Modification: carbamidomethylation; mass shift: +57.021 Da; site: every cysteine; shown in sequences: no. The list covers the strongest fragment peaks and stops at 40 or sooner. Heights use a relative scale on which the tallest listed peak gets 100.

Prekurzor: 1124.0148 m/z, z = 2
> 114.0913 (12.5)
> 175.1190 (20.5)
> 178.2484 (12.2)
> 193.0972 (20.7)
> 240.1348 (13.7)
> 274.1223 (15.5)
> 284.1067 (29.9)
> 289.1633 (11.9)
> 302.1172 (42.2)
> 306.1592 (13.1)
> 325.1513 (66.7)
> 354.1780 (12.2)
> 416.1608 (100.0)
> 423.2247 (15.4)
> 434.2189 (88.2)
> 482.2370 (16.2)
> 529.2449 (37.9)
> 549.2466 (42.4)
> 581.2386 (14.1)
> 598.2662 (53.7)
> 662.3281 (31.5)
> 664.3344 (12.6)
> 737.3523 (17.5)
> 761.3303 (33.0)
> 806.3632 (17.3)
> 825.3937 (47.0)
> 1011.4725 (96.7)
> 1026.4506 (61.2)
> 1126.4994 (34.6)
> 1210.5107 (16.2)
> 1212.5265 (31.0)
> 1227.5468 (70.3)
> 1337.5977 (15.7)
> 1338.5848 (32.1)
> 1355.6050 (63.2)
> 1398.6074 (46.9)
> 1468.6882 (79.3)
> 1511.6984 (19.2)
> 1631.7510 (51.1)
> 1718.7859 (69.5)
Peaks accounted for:
175.12: y1
306.16: y2
434.22: y3
549.25: y4
662.33: y5
825.39: y6
1011.47: y7
1126.50: y8
1227.55: y9
1355.61: y10
1468.69: y11
1631.75: y12
1718.79: y13
302.12: b2
416.16: b3
529.24: b4
1210.51: y9-17
1337.60: y10-18
1338.58: y10-17
284.11: b2-18
598.27: b5-18
761.33: b6-18
114.09: a1
274.12: a2
Candidate: (+42.01)-VCNLSYLQTDWYIDQMR
ID confidence: 85%
Close rivals: none in contention
Chemical formula: C99H147N25O31S2 | Monoisotopic mass: 2246.0136 Da | Mass error: +0.6 ppm | Backbone bonds with an ion: 15 of 16 | Order not fixed by the main ion series: V1-C2

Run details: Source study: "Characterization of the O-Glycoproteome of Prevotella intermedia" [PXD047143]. Sampled organism(s): Prevotella intermedia ATCC 25611 = DSM 20706. Experimental condition: strain: ATCC 25611. Digestion: trypsin. Run on Orbitrap Fusion Lumos.